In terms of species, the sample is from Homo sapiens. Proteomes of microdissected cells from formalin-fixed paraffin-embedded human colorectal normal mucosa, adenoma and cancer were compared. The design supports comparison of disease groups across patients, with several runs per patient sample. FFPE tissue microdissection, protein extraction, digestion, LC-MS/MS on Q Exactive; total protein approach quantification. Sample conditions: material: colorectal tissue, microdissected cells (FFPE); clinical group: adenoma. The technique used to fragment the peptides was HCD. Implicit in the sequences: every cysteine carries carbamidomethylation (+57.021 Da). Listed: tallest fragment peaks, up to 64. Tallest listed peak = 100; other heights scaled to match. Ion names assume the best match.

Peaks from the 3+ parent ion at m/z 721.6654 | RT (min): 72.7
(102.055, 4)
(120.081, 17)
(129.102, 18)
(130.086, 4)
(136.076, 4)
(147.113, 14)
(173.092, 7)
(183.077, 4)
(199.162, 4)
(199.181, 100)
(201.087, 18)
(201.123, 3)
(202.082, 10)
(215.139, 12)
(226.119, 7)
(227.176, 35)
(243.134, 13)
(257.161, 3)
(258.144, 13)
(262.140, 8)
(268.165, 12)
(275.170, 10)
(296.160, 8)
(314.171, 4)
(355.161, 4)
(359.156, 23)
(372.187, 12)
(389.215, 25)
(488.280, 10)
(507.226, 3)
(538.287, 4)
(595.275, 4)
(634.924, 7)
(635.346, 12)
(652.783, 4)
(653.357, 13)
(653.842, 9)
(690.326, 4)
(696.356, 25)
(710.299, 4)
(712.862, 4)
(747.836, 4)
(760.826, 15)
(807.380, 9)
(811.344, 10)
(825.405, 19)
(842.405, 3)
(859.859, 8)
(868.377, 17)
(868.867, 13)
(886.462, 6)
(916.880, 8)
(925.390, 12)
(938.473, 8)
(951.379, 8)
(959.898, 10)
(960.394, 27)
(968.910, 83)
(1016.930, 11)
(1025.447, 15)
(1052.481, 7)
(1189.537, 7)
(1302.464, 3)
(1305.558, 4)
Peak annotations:
102.055: Imm-E
120.081: Imm-F
129.102: y(1)-H2O
130.086: y(1)-NH3
147.113: y(1)
199.181: a(2)
201.123: int(LS)
202.082: int(SN)
227.176: b(2)
257.161: y(2)-H2O
258.144: y(2)-NH3
275.170: y(2)
372.187: y(3)-NH3
389.215: y(3)
488.280: y(4)
595.275: y(9)²⁺
635.346: y(5)
652.783: y(10)²⁺
710.299: y(11)²⁺
760.826: y(12)²⁺
811.344: y(13)²⁺
842.405: b(8)-NH3
859.859: y(14)-NH3²⁺
868.377: y(14)²⁺
916.880: y(15)-NH3²⁺
925.390: y(15)²⁺
959.898: y(16)-H2O²⁺
960.394: y(16)-NH3²⁺
968.910: y(16)²⁺
1016.930: y(17)-NH3²⁺
1025.447: y(17)²⁺
1052.481: y(8)
1189.537: y(9)
Top hit: ILSNNTTDDHCQEFVNQK (confidence 0.99)
Modified residues: only the fixed ones
Elemental formula: C89H139N27O34S
Share of listed intensity explained: 66%
From protein: E3 ubiquitin-protein ligase HUWE1 (HUWE1, Q7Z6Z7)
Protein's organism: Homo sapiens
Observed mass: 2161.974 Da
Order taken from the database: C11-E13